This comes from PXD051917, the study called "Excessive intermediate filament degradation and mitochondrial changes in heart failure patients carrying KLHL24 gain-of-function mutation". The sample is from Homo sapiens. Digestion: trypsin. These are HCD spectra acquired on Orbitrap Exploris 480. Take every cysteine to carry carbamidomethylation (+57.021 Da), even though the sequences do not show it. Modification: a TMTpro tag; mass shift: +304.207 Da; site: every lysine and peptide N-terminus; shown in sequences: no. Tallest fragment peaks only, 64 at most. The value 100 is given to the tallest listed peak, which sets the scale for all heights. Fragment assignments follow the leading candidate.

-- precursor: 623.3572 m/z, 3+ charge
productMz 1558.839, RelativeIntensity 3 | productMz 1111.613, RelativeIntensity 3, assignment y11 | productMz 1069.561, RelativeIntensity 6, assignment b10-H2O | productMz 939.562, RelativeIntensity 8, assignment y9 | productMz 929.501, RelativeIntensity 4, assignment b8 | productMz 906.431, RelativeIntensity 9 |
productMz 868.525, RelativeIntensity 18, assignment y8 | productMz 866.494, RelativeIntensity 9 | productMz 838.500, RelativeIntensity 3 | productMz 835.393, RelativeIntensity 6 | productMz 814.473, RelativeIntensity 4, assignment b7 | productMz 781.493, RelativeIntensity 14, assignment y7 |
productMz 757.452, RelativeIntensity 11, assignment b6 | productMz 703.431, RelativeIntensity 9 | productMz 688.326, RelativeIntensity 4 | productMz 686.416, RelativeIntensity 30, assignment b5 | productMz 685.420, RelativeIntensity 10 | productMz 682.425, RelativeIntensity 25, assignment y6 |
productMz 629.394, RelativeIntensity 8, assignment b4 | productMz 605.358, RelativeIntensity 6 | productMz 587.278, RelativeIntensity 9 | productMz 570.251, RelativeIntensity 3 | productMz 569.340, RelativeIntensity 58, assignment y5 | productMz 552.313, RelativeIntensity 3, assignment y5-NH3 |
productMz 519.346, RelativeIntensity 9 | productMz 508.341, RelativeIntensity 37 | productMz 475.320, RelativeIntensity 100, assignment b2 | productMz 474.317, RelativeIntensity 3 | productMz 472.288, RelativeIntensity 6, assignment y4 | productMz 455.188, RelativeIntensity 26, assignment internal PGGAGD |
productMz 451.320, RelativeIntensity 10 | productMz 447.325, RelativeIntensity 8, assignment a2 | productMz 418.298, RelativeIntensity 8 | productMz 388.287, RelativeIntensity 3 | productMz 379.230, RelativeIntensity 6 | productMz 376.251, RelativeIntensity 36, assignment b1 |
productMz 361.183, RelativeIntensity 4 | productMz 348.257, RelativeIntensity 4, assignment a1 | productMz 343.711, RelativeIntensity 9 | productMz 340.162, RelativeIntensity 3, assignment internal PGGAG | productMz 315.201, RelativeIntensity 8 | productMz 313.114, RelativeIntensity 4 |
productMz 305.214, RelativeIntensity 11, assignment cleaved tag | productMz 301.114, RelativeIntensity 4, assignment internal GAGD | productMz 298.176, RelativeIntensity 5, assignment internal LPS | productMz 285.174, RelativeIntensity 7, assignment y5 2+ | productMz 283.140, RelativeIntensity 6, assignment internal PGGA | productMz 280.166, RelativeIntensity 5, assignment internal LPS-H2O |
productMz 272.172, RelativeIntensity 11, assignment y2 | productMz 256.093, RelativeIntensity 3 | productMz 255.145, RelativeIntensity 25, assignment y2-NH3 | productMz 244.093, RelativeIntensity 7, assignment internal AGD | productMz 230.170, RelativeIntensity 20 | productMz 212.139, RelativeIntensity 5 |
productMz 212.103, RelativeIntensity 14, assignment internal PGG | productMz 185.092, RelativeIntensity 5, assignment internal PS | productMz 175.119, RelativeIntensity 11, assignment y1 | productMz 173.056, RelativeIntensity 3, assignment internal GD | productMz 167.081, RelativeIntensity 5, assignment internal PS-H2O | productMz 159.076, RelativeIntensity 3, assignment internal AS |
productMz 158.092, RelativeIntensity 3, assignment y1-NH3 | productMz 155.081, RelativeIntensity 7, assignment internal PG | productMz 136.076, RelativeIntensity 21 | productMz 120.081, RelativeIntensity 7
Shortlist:
1. AVPGGAGDASVLPSLPR | 0.99
Calculated mass: 1867.0488 Da
Matched intensity: 69%
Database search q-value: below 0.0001
From protein: Regulator of microtubule dynamics protein 3 (RMDN3, Q96TC7)
Residues: 68-84
Precursor neutral mass: 1867.050 Da
Probable second peptide in the scan: ITPSYVAFTPEGER, 3+, precursor 624.33. Ions: 361.183 (y3) | 519.346 (b2) | 587.278 (y5) | 688.326 (y6) | 703.431 (b4) | 835.393 (y7) | 866.494 (b5) | 906.431 (y8)